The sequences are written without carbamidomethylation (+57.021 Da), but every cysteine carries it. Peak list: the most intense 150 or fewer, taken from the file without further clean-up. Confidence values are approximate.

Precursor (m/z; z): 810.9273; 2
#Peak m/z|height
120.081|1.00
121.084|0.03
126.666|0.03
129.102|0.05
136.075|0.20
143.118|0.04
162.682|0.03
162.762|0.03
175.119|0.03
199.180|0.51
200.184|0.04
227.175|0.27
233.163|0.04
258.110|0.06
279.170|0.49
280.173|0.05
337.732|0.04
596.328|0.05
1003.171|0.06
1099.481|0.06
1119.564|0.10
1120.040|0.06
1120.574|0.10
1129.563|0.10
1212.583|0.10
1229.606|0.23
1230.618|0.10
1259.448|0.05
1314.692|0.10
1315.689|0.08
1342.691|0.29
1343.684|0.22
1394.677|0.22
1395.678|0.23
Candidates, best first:
1) LISTSPEREDTIFL (prob. 90%)
Mods: none
Explained intensity: 82%
Bond coverage: 4 of 13
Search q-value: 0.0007
Protein: Adenylosuccinate synthetase (purA, P56137)
Residues: 398-411
Precursor neutral mass: 1619.840 Da
Residues whose order the peaks leave open: S3-S5, P6-T11, F13-L14
Assigned peaks: [(120.081, "Imm-F"), (121.084, "Imm-F isotope"), (199.180, "a2"), (200.184, "a2 isotope"), (227.175, "b2"), (279.170, "y2"), (280.173, "y2 isotope"), (1119.564, "y9"), (1120.574, "y9 isotope"), (1212.583, "b11-NH3"), (1229.606, "b11"), (1230.618, "b11 isotope"), (1314.692, "a12"), (1315.689, "a12 isotope"), (1342.691, "b12"), (1343.684, "b12 isotope"), (1394.677, "y12"), (1395.678, "y12 isotope")]

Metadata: Recorded for this sample: organism: Helicobacter pylori. Enzyme used for proteolysis: trypsin.